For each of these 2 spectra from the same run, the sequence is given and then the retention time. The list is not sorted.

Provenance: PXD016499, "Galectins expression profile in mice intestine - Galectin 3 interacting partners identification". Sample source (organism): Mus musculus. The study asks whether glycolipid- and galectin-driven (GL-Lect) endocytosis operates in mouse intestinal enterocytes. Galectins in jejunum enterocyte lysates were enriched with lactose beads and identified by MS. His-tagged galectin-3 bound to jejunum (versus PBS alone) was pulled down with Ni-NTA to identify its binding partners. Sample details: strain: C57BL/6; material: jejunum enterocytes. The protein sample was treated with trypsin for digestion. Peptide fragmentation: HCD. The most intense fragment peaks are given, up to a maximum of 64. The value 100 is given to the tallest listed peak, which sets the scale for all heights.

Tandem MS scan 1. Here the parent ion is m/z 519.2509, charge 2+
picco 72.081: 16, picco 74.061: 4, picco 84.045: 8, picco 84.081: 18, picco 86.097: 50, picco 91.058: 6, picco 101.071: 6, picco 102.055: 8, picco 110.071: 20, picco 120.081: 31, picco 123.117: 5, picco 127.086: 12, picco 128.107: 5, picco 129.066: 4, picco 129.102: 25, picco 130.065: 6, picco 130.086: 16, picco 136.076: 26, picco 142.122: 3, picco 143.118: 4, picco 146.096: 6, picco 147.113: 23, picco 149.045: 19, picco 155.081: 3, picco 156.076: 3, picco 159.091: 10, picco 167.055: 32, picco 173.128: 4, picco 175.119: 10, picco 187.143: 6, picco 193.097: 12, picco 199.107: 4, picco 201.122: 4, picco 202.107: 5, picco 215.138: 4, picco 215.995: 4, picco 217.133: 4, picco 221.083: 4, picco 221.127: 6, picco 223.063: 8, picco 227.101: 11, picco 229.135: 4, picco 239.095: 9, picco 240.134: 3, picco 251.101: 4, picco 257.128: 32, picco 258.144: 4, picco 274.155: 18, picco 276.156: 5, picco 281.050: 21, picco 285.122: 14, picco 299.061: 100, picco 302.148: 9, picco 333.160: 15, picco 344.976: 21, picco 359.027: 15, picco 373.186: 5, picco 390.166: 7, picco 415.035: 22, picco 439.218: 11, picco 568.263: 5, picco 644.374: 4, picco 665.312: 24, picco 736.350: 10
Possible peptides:
  [Delta:H(2)C(2)]-QFAPEYEK (prob. 85%)
Peak identities: 147.11 (y1), 276.16 (y2), 439.22 (y3), 568.26 (y4), 665.31 (y5), 333.16 (y5++), 736.35 (y6), 155.08 (b1), 302.15 (b2), 373.19 (b3), 129.10 (y1-H2O), 130.09 (y1-NH3), 258.14 (y2-H2O), 285.12 (b2-NH3), 127.09 (a1), 274.16 (a2), 390.17 (internal PEY), 84.05 (imm E-H2O), 84.08 (imm K-NH3), 101.07 (imm Q), 102.06 (imm E), 120.08 (imm F), 136.08 (imm Y)
Retention time: 55.7 min

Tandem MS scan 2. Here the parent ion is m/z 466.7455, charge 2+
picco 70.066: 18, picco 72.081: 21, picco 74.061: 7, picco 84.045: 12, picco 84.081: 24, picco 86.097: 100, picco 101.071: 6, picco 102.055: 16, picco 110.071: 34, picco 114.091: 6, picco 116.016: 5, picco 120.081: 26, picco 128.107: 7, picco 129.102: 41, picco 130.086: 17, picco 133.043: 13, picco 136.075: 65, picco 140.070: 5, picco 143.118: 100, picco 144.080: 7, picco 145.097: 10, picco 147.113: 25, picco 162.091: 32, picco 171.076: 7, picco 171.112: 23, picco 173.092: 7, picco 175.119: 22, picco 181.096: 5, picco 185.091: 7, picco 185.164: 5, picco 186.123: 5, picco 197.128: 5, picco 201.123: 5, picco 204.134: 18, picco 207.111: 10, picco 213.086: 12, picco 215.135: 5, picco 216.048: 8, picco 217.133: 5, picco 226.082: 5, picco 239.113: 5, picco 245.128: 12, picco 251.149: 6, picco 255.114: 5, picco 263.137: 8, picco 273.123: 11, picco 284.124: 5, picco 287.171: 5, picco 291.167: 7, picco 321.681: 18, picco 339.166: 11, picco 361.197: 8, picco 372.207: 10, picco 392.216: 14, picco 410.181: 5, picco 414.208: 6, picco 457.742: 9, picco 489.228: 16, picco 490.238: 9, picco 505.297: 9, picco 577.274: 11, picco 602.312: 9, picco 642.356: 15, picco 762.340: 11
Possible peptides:
  [Acetyl]-FTHITSGK (prob. 85%)
Peak identities: 147.11 (y1), 204.13 (y2), 291.17 (y3), 392.22 (y4), 505.30 (y5), 642.36 (y6), 321.68 (y6++), 372.21 (y7++), 129.10 (y1-H2O), 130.09 (y1-NH3), 186.12 (y2-H2O), 273.12 (b2-H2O), 410.18 (b3-H2O), 162.09 (a1), 263.14 (a2), 457.74 (p-H2O++), 74.06 (imm T), 84.08 (imm K-NH3), 86.10 (imm L/I), 110.07 (imm H), 120.08 (imm F)
Retention time: 40.5 min